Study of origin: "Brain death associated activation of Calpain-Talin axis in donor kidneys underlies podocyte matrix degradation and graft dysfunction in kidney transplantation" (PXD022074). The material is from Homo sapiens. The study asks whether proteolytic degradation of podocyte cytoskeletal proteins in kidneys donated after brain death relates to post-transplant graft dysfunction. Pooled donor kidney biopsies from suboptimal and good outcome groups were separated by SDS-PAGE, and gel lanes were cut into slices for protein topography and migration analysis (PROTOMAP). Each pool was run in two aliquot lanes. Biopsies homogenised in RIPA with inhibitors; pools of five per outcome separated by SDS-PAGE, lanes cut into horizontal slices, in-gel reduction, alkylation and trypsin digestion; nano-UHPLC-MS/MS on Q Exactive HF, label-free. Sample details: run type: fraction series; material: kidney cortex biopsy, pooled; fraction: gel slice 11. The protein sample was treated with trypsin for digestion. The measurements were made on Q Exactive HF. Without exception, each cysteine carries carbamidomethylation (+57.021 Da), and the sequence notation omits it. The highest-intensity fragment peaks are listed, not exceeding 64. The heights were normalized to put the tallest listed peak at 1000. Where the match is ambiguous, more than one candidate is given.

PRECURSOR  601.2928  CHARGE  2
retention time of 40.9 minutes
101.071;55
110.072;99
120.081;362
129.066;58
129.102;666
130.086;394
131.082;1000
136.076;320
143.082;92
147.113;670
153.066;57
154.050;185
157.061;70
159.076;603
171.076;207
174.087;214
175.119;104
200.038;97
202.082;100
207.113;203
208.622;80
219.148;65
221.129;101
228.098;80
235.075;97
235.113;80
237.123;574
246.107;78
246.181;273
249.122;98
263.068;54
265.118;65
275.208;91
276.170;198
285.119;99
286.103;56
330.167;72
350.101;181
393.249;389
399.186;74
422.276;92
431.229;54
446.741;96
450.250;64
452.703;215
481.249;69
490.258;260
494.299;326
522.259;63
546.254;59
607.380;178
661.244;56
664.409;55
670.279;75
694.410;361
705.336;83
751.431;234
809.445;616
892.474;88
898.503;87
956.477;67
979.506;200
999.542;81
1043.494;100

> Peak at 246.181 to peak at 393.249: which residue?
For a gap of 147.068, the match is phenylalanine (F), with residue mass 147.068.

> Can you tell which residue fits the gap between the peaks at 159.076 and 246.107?
A gap of 87.031 fits serine (S), residue mass 87.032.

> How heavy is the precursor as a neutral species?
First m/z − 1.00728, then × 2: 1200.571 Da.

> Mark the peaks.
147.113 = y1 | 246.181 = y2 | 393.249 = y3 | 494.299 = y4 | 607.380 = y5 | 694.410 = y6 | 809.445 = y7 | 956.477 = y8 | 1043.494 = y9 | 522.259 = y9++ | 159.076 = b2 | 246.107 = b3 | 129.102 = y1-H2O | 130.086 = y1-NH3 | 892.474 = y8-CH4SO | 979.506 = y9-CH4SO | 490.258 = y9-CH4SO++ | 228.098 = b3-H2O | 131.082 = a2 | 221.129 = int. TF-CO | 235.075 = int. SM(+15.99) | 249.122 = int. TF | 263.068 = int. M(+15.99)D | 350.101 = int. SM(+15.99)D | 120.081 = Imm-F

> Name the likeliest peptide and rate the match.
SASM(+15.99)DSLTFVK, 99%

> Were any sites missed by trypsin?
No.

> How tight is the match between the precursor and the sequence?
Compared with the calculated m/z (601.2921), the error amounts to +1.2 ppm.

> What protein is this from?
Carnitine O-acetyltransferase (CRAT, P43155), residues 470 to 480.

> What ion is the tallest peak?
m/z 131.082: a2, the first 2 residues (SA), charge 1+, minus CO.